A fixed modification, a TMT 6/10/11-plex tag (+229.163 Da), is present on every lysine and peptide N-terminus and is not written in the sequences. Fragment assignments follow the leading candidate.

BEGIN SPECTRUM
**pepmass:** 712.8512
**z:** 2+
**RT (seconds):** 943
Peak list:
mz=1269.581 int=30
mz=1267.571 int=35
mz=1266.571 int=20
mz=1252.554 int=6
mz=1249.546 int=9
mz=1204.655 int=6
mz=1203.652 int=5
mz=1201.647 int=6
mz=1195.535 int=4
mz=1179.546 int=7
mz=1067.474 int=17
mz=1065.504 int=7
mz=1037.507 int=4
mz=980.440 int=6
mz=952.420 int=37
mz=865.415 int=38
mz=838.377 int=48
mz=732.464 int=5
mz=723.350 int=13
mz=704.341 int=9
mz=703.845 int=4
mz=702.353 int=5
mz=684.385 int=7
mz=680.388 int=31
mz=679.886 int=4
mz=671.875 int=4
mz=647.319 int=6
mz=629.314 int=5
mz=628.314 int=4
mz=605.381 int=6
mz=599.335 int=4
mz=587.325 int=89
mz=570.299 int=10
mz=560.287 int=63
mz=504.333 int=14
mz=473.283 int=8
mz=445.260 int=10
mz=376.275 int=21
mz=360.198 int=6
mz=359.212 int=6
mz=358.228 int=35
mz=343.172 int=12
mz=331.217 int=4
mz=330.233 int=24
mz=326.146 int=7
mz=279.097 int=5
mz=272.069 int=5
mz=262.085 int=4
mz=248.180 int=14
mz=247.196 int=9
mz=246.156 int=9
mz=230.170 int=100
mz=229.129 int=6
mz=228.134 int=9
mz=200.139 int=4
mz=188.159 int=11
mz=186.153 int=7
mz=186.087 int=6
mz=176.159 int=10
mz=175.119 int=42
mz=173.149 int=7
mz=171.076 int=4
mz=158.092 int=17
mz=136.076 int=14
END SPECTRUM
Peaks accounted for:
m/z 175.119: y1 +R
m/z 246.156: y2 +A
m/z 360.198: y3 +N
m/z 473.283: y4 +L
m/z 587.325: y5 +N
m/z 702.353: y6 +D
m/z 865.415: y7 +Y
m/z 980.440: y8 +D
m/z 1067.474: y9 +S
m/z 358.228: b1 +Q
m/z 445.260: b2 +S
m/z 560.287: b3 +D
m/z 723.350: b4 +Y
m/z 838.377: b5 +D
m/z 952.420: b6 +N
m/z 1065.504: b7 +L
m/z 1179.546: b8 +N
m/z 158.092: y1-NH3
m/z 229.129: y2-NH3
m/z 343.172: y3-NH3
m/z 570.299: y5-NH3
m/z 330.233: a1
m/z 1037.507: a7
m/z 703.845: precursor-H2O++
m/z 704.341: precursor-NH3++
m/z 186.087: int. NA
m/z 200.139: int. NL-CO
m/z 228.134: int. NL
m/z 279.097: int. DY
m/z 136.076: imm Y
m/z 230.170: whole tag
Candidate: QSDYDNLNAR (confidence 99%)
Mods: only the fixed ones
Molecular formula: C56[13C]4H94N17[15N]O22
Monoisotopic mass: 1423.6895 Da
Mass error: -1.1 ppm
Intensity explained: 67%
Backbone bonds with an ion: 9 of 9
Stretches of unproven order: none

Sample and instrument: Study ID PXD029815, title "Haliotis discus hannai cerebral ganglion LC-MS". Sample species: Haliotis discus hannai. Digestion protease: trypsin. The spectra come from LTQ FT, and fragmentation was by HCD.